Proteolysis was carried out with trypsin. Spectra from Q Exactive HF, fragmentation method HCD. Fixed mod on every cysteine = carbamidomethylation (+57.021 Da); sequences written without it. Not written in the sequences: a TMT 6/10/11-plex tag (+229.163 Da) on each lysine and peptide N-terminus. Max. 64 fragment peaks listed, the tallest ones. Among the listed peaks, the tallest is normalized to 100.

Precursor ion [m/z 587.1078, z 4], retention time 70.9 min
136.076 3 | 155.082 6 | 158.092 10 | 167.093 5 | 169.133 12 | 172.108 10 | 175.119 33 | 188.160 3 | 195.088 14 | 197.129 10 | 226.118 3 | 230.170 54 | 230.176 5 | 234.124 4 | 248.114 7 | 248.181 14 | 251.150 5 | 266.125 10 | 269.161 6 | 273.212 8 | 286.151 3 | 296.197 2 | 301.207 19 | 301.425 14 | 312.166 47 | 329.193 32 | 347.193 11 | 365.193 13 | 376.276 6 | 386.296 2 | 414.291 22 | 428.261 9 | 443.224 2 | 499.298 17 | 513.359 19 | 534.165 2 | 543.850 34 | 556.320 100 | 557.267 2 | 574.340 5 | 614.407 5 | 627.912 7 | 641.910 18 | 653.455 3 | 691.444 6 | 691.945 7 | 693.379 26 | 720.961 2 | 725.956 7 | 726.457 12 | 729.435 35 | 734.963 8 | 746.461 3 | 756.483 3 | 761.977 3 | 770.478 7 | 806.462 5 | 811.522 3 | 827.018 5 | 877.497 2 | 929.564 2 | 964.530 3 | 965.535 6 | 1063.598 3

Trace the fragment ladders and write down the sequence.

The neutral mass calculated from the precursor m/z 587.1078 and charge 4+ is 2344.402 Da.

With water plus a proton (19.018) as the starting point, the y ladder from the C-terminus reads:
y1 175.119: +156.101 = R
y3 329.193: +154.074 = a gap that fits G + P (order open)
y4 428.261: +99.068 = V
y5 499.298: +71.037 = A
y6 556.320: +57.022 = G
y7 693.379: +137.059 = H
y8 806.462: +113.083 = L/I
y9 877.497: +71.035 = A
y10 964.530: +87.033 = S
y11 1063.598: +99.068 = V
Last y ion to MH+: 1281.81 = a gap, not read here

b-ion ladder, read starting at the N-terminus, from a single proton (1.007):
b1 301.207: +300.200 = A with the terminal +229.16
b2 414.291: +113.084 = L/I
b3 513.359: +99.068 = V
b4 614.407: +101.048 = T
b5 729.435: +115.028 = possibly D

b 729.435 plus y 1063.598 differs from the neutral mass plus two protons by 553.38 = a gap, not read here

These singly charged ions give only part of the sequence: ALVT[115.028 Da][553.38 Da]VSALHGAV[154.074 Da]R. L = Leu or Ile.

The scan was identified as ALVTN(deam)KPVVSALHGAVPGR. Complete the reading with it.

115.028 Da is N(deam), whose residues add up to 115.027.
553.38 Da is K(tmt)PV, whose residues add up to 553.379.
154.074 Da is PG, whose residues add up to 154.074.
The whole peptide comes to 2344.400 Da, against 2344.402 measured.

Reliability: 0.99
Peak identities:
175.119  y1
329.193  y3
428.261  y4
499.298  y5
556.320  y6
693.379  y7
347.193  y7++
806.462  y8
877.497  y9
964.530  y10
1063.598  y11
301.207  b1
414.291  b2
513.359  b3
614.407  b4
729.435  b5
543.850  b6++
641.910  b8++
691.444  b9++
734.963  b10++
770.478  b11++
827.018  b12++
158.092  y1-NH3
312.166  y3-NH3
725.956  b10-H2O++
273.212  a1
386.296  a2
155.082  internal PG
167.093  internal HG-CO
169.133  internal PV-CO
195.088  internal HG
197.129  internal PV
251.150  internal LH
266.125  internal HGA
296.197  internal PVV
365.193  internal HGAV
574.340  internal TN(deam)K
653.455  internal KPVV
230.170  intact tag
691.945  b9++ 13C
726.457  b10-H2O++ 13C